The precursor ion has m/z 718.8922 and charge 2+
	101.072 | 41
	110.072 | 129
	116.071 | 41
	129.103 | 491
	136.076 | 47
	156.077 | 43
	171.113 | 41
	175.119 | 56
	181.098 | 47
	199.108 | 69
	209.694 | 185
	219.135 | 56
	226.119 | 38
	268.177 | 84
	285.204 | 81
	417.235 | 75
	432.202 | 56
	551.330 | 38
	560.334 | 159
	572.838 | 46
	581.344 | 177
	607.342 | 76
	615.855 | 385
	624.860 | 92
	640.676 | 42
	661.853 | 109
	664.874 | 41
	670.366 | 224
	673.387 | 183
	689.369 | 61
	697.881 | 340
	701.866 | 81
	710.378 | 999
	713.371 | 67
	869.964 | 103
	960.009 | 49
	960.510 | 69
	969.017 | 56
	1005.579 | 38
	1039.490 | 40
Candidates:
1) KRLPC[Carbamidomethyl]PPRRC[Carbamidomethyl]P | low
2) KRIPC[Carbamidomethyl]PPRRC[Carbamidomethyl]P | low
I/L variants: identical fragment masses.
Assigned peaks (first sequence): 116.071 -> y1; 432.202 -> y3; 1039.490 -> y8; 285.204 -> b2; 1005.579 -> b8; 581.344 -> b9^2; 268.177 -> b2-NH3; 572.838 -> b9-NH3^2; 710.378 -> parent-NH3^2

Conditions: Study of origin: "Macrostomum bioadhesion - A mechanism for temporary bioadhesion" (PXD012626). Sample organism: Macrostomum lignano. Experimental condition: strain: DV1; material: tail tissue; extract: deglycosylated. Peptides were produced with Lys-N as the protease. Run on Q Exactive, fragmented with HCD.